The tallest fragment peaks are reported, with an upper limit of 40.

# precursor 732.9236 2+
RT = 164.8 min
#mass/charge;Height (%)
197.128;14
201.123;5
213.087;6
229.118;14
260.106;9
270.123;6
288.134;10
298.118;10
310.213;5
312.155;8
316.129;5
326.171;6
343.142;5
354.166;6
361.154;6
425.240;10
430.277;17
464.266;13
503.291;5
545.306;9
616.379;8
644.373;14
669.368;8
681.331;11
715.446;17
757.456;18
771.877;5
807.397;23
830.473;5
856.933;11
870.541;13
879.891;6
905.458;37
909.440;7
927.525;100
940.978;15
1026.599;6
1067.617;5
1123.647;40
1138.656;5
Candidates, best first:
- LDLPVPDVILAGSR (0.99)
Mods: none
Elemental formula: C66H113N17O20
Calculated mass: 1463.8348 Da
Precursor mass error: -1.5 ppm
Share of listed intensity explained: 50%
Backbone bonds with an ion: 8 of 13
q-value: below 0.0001
Source protein: Lycopene cyclase (CT0456, Q8KF75)
Protein positions: 39-52
Taxon: Chlorobaculum tepidum
Observed mass: 1463.833 Da
Order not fixed by the main ion series: L1-D2, L10-R14
Peak labels:
503.291  y5
616.379  y6
715.446  y7
830.473  y8
927.525  y9
464.266  y9^2
1026.599  y10
1123.647  y11
229.118  b2
201.123  a2
197.128  int(PV)
213.087  int(PD)
310.213  int(LPV)
312.155  int(VPD)
326.171  int(DLP)
425.240  int(DLPV)

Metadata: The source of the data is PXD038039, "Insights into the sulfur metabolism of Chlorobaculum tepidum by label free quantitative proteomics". The sample was taken from Chlorobaculum tepidum TLS. Experimental condition: material: whole cell lysate; time: 20 hours post incubation. Digestion of the proteins employed trypsin. Fragmentation was carried out by HCD.